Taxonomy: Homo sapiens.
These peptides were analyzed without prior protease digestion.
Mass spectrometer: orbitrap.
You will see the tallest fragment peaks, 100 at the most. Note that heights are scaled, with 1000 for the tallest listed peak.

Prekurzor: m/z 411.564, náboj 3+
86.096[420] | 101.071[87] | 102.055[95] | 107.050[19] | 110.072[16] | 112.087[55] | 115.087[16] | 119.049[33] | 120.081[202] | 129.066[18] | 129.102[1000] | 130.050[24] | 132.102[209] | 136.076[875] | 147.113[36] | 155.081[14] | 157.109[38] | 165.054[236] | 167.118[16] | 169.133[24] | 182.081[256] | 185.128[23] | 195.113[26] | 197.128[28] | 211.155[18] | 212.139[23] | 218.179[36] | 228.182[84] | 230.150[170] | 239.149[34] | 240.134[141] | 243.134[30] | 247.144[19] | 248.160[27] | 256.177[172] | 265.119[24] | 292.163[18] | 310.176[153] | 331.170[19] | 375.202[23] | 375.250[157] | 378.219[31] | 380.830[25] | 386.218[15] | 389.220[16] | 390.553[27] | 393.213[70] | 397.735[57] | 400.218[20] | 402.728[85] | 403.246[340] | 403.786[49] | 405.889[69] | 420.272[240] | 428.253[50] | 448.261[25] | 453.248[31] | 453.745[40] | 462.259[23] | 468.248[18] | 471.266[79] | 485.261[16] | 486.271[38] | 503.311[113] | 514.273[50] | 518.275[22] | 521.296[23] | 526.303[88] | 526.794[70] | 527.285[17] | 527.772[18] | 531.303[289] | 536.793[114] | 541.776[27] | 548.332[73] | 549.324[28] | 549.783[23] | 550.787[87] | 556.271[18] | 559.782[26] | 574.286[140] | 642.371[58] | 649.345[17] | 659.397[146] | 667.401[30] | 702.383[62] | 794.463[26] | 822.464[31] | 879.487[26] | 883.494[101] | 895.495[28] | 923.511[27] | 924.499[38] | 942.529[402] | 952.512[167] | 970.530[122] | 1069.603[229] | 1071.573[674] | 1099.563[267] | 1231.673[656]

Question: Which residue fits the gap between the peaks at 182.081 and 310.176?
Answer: The interval measures 128.095 and matches lysine (K), residue mass 128.095.

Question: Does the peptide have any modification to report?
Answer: None.

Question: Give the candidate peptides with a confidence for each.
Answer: RVFQKYTKY
Estimated confidence: very high, 99%

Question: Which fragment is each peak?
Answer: 101.07: immonium Q, 112.09: immonium R-NH3, 120.08: b2-NH3++, 136.08: immonium Y, 182.08: y1, 228.18: a2, 239.15: b2-NH3, 256.18: b2, 292.16: y2-H2O, 310.18: y2, 375.20: VFQ internal, 375.25: a3, 386.22: b3-NH3, 393.21: y3-H2O, 402.73: b6-H2O++, 403.25: b3, 405.89: precursor-NH3+++, 453.25: b7-H2O++, 453.75: b7-NH3++, 462.26: b7++, 503.31: a4, 514.27: b4-NH3, 526.30: b8++, 531.30: b4, 556.27: y4-H2O, 574.29: y4, 642.37: b5-NH3, 659.40: b5, 702.38: y5, 794.46: a6, 822.46: b6, 923.51: b7

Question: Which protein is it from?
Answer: Annexin A1 (ANXA1, P04083), residues 235 to 243.

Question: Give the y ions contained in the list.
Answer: y1, y2, y4 and y5.